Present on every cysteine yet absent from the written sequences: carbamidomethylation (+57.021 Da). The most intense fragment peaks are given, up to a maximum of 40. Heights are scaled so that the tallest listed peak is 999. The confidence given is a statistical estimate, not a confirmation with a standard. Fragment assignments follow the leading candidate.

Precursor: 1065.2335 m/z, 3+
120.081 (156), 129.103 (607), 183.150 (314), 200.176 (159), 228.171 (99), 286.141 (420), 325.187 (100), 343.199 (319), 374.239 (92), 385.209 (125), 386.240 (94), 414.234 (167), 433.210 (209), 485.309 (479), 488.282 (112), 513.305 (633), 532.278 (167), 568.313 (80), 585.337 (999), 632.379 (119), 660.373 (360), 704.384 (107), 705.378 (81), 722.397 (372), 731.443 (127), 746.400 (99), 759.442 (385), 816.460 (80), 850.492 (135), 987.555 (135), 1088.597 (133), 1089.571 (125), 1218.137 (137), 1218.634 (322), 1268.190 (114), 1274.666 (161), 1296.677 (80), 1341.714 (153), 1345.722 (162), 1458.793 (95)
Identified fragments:
immonium F	120.081
y(1)-H2O	129.103
a(2)	200.176
b(2)	228.171
internal VDA	286.141
b(3)-H2O	325.187
b(3)	343.199
y(3)	374.239
internal VDAV	385.209
a(4)	386.240
b(4)	414.234
internal DAVF	433.210
a(5)	485.309
y(4)	488.282
b(5)	513.305
y(5)-NH3	568.313
y(5)	585.337
a(6)	632.379
b(6)	660.373
y(6)-NH3	705.378
y(6)	722.397
a(7)	731.443
b(15)²⁺	746.400
b(7)	759.442
b(8)	816.460
y(7)	850.492
y(8)	987.555
y(9)	1088.597
b(11)	1089.571
y(22)²⁺	1218.137
y(22)²⁺+i	1218.634
y(10)	1274.666
b(24)-NH3²⁺	1296.677
y(11)	1345.722
y(12)	1458.793
Hits:
#1 KVDAVFVGTGDLFAAMLLAWTHKHPNNLK 0.90
Monoisotopic mass: 3192.6906 Da | Cleavages seen: 19 of 28 | Order taken from the database: K1-V2, T9-D11, L12-A15, M16-L17, N27-K29

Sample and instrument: The sample was taken from Homo sapiens. Proteins were cut into peptides with trypsin. Fragmentation was done with HCD.